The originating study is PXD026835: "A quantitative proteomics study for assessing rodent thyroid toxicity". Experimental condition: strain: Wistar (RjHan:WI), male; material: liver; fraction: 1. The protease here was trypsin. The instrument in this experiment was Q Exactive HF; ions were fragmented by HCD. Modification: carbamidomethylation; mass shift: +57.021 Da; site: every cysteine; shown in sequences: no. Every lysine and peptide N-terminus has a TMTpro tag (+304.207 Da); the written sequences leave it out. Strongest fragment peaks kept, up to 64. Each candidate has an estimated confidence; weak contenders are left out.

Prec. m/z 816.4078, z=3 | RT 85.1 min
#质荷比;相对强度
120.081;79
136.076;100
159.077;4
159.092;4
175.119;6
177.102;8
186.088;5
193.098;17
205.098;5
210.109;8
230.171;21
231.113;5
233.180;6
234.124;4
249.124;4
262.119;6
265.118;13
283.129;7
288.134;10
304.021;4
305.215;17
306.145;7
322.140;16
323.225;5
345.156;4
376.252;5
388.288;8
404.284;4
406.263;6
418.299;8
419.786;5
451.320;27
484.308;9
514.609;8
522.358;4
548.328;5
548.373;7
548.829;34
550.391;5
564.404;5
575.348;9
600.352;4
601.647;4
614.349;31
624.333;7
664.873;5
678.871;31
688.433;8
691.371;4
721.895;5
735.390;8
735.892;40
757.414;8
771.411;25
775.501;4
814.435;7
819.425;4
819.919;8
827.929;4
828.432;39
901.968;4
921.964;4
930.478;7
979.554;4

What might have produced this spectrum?
TKEEMENANFGFTGYT (prob. 99%)

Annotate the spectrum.
283.129 y2, 406.263 b1, 419.786 b2^2, 484.308 b3^2, 548.829 b4^2, 614.349 b5^2, 678.871 b6^2, 735.892 b7^2, 771.411 b8^2, 828.432 b9^2, 901.968 b10^2, 930.478 b11^2, 265.118 y2-18, 322.140 y3-18, 819.425 b9-18^2, 819.919 b9-17^2, 921.964 b11-17^2, 159.077 internal TG, 177.102 internal FG-28, 186.088 internal NA, 205.098 internal FG, 231.113 internal FT-18, 234.124 internal NF-28, 249.124 internal FT, 262.119 internal NF, 288.134 internal GFT-18, 306.145 internal GFT, 120.081 imm. F, 136.076 imm. Y, 305.215 cleaved tag

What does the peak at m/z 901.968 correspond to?
Peak m/z 901.968 -> b10^2: the first 10 residues (TKEEMENANF), charge 2+.

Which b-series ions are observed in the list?
b1, b2, b3, b4, b5, b6, b7, b8, b9, b10 and b11.

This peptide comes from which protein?
NADH dehydrogenase [ubiquinone] 1 alpha subcomplex subunit 13 (rCG_38845, A6KAA4), residues 95 to 110; the same sequence is also encoded elsewhere (other genes: 1).